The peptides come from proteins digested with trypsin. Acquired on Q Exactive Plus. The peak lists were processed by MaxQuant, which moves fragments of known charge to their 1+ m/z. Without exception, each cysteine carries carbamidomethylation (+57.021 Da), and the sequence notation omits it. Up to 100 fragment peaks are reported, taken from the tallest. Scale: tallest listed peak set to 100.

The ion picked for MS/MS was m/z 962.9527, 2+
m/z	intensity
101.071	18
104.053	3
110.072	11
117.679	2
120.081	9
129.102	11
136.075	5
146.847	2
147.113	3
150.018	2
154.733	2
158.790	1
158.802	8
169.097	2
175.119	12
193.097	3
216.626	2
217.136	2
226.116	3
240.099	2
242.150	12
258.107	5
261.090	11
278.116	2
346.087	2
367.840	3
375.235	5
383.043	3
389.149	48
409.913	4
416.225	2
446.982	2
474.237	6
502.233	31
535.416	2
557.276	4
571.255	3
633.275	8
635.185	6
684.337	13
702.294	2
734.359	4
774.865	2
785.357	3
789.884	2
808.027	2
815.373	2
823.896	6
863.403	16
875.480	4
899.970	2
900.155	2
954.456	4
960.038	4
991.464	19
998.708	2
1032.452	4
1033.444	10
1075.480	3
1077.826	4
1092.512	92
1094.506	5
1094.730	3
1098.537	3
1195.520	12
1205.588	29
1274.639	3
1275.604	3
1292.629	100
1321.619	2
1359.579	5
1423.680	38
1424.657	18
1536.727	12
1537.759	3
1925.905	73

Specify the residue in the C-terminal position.
R, arginine.

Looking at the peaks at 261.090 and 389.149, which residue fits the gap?
Between the peaks lies a gap of 128.059, matching glutamine (Q), for which the residue mass is 128.059.

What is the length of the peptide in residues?
A total of 16 residues.

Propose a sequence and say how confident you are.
{"MEQLMSITQEETESLR": 0.99}

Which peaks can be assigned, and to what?
* 1292.629 = y11
* 1092.512 = y9
* 389.149 = b3
* 1423.680 = y12
* 502.233 = b4
* 1205.588 = y10
* 991.464 = y8
* 101.071 = imm. Q
* 863.403 = y7
* 1536.727 = y13
* 242.150 = int(QL)
* 175.119 = y1
* 261.090 = b2
* 633.275 = b5
* 474.237 = a4
* 823.896 = y14-H2O++
* 258.107 = int(EQ)
* 375.235 = y3
* 954.456 = prec-NH3++
* 734.359 = y6
* 104.053 = imm. M
* 1075.480 = y9-NH3
* 1275.604 = y11-NH3
* 1274.639 = y11-H2O
* 702.294 = b6-H2O
* 815.373 = b7-H2O
* 240.099 = int(EQ-H2O)

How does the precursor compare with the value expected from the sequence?
The calculated m/z is 962.9532, so the error is -0.5 ppm.